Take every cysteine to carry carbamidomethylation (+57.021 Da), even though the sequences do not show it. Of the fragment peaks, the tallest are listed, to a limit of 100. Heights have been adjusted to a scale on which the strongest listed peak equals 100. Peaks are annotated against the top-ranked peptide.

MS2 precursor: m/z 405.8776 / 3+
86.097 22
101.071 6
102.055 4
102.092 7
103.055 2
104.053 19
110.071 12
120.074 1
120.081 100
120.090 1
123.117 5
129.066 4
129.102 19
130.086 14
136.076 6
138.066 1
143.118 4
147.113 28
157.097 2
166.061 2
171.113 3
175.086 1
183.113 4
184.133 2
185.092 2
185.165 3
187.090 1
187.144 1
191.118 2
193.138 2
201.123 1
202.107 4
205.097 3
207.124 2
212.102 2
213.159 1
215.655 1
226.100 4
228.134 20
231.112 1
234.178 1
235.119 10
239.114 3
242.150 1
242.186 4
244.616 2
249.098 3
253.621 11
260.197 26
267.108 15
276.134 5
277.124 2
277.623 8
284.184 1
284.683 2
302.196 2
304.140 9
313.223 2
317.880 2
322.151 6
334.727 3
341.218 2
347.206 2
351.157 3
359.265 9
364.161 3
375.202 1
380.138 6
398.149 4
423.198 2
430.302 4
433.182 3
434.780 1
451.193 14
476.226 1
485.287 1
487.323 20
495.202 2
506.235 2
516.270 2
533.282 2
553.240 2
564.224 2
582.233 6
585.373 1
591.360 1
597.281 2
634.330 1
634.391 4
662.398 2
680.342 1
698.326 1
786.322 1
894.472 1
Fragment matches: imm(L/I) = 86.097, internal GA-CO = 101.071, imm(E) = 102.055, imm(M) = 104.053, imm(H) = 110.071, imm(F) = 120.081, internal GA = 129.066, y1-H2O = 129.102, y1-NH3 = 130.086, internal AV-CO = 143.118, y1 = 147.113, a2 = 157.097, internal AV = 171.113, b2 = 185.092, internal VL-CO = 185.165, internal FG = 205.097, internal PH-CO = 207.124, internal VL = 213.159, y4²⁺ = 215.655, b4²⁺ = 226.100, internal GAV = 228.134, internal PH = 235.119, internal HE-CO = 239.114, y2-H2O = 242.186, internal HE-H2O = 249.098, y2 = 260.197, internal HE = 267.108, internal FGA = 276.134, b3-H2O = 304.140, b3 = 322.151, internal GAVL = 341.218, y3 = 359.265, internal PHE = 364.161, internal FGAV = 375.202, internal HEM-H2O = 380.138, internal HEM = 398.149, a4 = 423.198, y4 = 430.302, b4-H2O = 433.182, b4 = 451.193, y5 = 487.323, internal PHEM = 495.202, y9²⁺ = 516.270, b5-H2O = 564.224, b5 = 582.233, y6 = 634.391, b7 = 786.322, y8 = 894.472
What it could be:
#1 SPHEMFGAVLK (confident)
PTMs: none; Formula: C55H86N14O15S; Bonds covered: 9 of 10; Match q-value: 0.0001; Source protein: Hydrogenase, Fe-only (Cthe_0342, A3DCA1)

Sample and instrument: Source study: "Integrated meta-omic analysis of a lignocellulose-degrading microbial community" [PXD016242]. Experimental condition: organism: SEM1b microbial consortium (Ruminiclostridium thermocellum, Coprothermobacter proteolyticus, Methanothermobacter thermautotrophicus and others); material: cells from culture; medium: spruce cellulose medium; time: 13 h. Proteolysis was carried out with trypsin. These are HCD spectra acquired on Q Exactive.